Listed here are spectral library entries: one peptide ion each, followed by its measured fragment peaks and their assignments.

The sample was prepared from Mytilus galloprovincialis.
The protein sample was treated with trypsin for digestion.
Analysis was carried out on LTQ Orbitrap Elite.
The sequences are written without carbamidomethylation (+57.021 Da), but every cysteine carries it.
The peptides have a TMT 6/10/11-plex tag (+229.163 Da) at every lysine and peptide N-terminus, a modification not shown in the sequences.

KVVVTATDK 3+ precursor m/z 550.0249
    110.0711 <10%>
    132.1411 <4%>
    136.0757 <4%>
    175.1559 <4%>
    188.1594 <4%>
    221.1601 <2%>
    230.1703 <53%> intact tag
    247.1969 <3%>
    248.1803 <3%>
    253.2417 <100%>
    255.2489 <9%>
    257.2552 <97%>
    261.2687 <100%>
    330.2705 <2%>
    376.2759 <29%> y1
    379.2888 <3%>
    429.3012 <4%>
    431.3053 <3%>
    433.3117 <2%>
    461.3007 <3%>
    464.2725 <3%>
    491.3018 <9%> y2
    514.3188 <3%>
    521.3325 <3%>
    529.3708 <6%>
    531.3802 <5%>
    587.4271 <7%> b1
    592.3490 <18%> y3
    628.4398 <6%>
    663.3879 <19%> y4
    686.4971 <17%> b2
    727.5040 <6%>
    729.5129 <3%>
    746.4727 <3%>
    764.4347 <34%> y5
    785.5659 <11%> b3
    859.5967 <6%>
    863.5017 <24%> y6
    863.6164 <4%>
    884.6285 <8%> b4
    940.5001 <5%>
    940.5834 <3%>
    942.5092 <8%>
    962.5685 <6%> y7
    985.6793 <4%> b5
    1012.9716 <2%>
    1056.7166 <4%> b6
    1057.7041 <3%>
    1061.6377 <11%> y8
    1115.6626 <4%>
    1132.6676 <2%>
    1272.7858 <3%> b8
    1290.8313 <2%>
    1301.4786 <2%>
    1317.7765 <3%>
    1331.7974 <5%>
    1332.8129 <6%>
    1334.7952 <4%>
    1335.8093 <11%>
    1337.8191 <6%>
    1340.8188 <4%>
    1358.1876 <2%>
    1490.9346 <7%>
    1561.8054 <2%>
Posterior probability: 99%